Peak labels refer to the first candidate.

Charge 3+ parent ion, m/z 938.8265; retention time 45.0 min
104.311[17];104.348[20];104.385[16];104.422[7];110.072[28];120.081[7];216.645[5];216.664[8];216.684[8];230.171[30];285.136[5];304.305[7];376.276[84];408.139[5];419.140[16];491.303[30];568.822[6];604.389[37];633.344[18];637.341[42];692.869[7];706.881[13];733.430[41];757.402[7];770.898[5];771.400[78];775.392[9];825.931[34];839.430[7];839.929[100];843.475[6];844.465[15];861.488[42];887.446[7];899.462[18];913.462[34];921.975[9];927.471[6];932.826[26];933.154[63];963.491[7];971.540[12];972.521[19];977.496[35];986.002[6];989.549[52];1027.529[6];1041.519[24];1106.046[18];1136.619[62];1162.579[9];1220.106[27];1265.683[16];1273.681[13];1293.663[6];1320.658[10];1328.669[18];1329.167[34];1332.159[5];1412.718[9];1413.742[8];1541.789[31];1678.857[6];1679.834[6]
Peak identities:
m/z 376.276: y1 +K[TMT6plex]
m/z 491.303: y2 +D
m/z 604.389: y3 +L
m/z 733.430: y4 +E
m/z 861.488: y5 +Q
m/z 989.549: y6 +Q
m/z 1273.681: y8 +HF
m/z 637.341: y8^2+
m/z 775.392: y10^2+ +FE
m/z 568.822: b5^2+
m/z 1265.683: b6 +E
m/z 633.344: b6^2+
m/z 706.881: b7^2+ +F
m/z 1541.789: b8 +E
m/z 771.400: b8^2+
m/z 1678.857: b9 +H
m/z 839.929: b9^2+
m/z 913.462: b10^2+ +F
m/z 977.496: b11^2+ +Q
m/z 1041.519: b12^2+ +Q
m/z 1106.046: b13^2+ +E
m/z 1162.579: b14^2+ +L
m/z 1220.106: b15^2+ +D
m/z 843.475: y5-18
m/z 844.465: y5-17
m/z 971.540: y6-18
m/z 972.521: y6-17
m/z 932.826: precursor-18^3+
m/z 933.154: precursor-17^3+
m/z 285.136: int(HF)
m/z 110.072: Imm-H
m/z 120.081: Imm-F
m/z 230.171: cleaved tag
Possible peptides:
  [TMT6plex]-EK[TMT6plex]YQEEFEHFQQELDK[TMT6plex] | 99%
Modifications: a TMT 6/10/11-plex tag on the N-terminus, a TMT 6/10/11-plex tag on K2 and a TMT 6/10/11-plex tag on K16
Calculated monoisotopic mass: 2813.4481 Da
Error: +3.4 ppm
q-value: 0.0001
Source protein: Protein ERGIC-53 (Lman1, Q62902)
Species: Rattus norvegicus
Measured neutral mass: 2813.458 Da

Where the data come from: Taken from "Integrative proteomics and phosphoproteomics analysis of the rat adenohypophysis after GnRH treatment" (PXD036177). The sample is from Rattus norvegicus. Recorded for this sample: material: adenohypophysis; multiplexed conditions: negative control and GnRH (gonadorelin) treated. Digestion: trypsin. The mass spectrometer used was Q Exactive HF, with HCD as the fragmentation method.